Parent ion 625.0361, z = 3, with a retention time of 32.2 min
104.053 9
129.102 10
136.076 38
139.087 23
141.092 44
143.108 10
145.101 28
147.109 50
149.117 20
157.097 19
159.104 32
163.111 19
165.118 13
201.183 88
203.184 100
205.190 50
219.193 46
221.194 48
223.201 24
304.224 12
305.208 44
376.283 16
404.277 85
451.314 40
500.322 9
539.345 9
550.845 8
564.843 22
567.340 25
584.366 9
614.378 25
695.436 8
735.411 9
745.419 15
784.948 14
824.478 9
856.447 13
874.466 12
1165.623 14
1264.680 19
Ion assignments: 451.314 -> y1; 614.378 -> y2; 745.419 -> y3; 874.466 -> y4; 735.411 -> y6 2+; 404.277 -> b1; 567.340 -> b2; 500.322 -> b3 2+; 564.843 -> b4 2+; 856.447 -> y4-H2O; 376.283 -> a1; 539.345 -> a2; 104.053 -> immonium M; 136.076 -> immonium Y; 305.208 -> whole tag
Best candidate: (itraq8)-VYK(itraq8)EMYK(itraq8) 0.99
PTMs: an iTRAQ 8-plex tag on the N-terminus, an iTRAQ 8-plex tag on K3 and an iTRAQ 8-plex tag on K7; Formula: C66[13C]21H141N18[15N]3O21S; Monoisotopic mass: 1872.0947 Da; Precursor mass error: -4.4 ppm; Bond coverage: 6 of 6; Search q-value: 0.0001

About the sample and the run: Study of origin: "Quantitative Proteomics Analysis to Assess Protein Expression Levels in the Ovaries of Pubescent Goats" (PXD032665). Sampled organism(s): Capra hircus. The study compares ovarian protein abundance between prepubertal and pubertal goats of an indigenous breed to find proteins linked to puberty onset. Left ovaries from three prepubertal and three pubertal goats were labelled with iTRAQ, pooled and analysed together by LC-MS/MS. Experimental condition: strain: Anhui white goat; material: ovary; itraq mix: prepubertal and pubertal ovaries. The protease used was trypsin. The instrument in this experiment was Q Exactive HF.